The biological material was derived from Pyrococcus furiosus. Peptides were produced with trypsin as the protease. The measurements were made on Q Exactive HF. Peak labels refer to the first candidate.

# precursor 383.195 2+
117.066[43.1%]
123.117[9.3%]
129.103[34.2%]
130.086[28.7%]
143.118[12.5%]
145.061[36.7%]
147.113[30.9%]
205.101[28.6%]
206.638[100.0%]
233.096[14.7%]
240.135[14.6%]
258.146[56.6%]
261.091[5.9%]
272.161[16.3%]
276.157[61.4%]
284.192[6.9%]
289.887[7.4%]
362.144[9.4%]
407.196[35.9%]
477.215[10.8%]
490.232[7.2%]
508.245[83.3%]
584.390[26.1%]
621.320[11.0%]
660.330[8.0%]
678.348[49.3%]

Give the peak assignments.
147.113 y1 +K | 276.157 y2 +E | 407.196 y3 +M | 508.245 y4 +T | 678.348 y6 +GL | 145.061 b2 +SG | 258.146 b3 +L | 490.232 b5 +TM | 129.103 y1-H2O | 130.086 y1-NH3 | 240.135 b3-H2O | 117.066 a2 | 205.101 TM-CO internal | 233.096 TM internal | 261.091 ME internal | 272.161 GLT internal

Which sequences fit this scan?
{"SGLTMEK": "99%"}

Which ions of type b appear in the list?
b2, b3 and b5.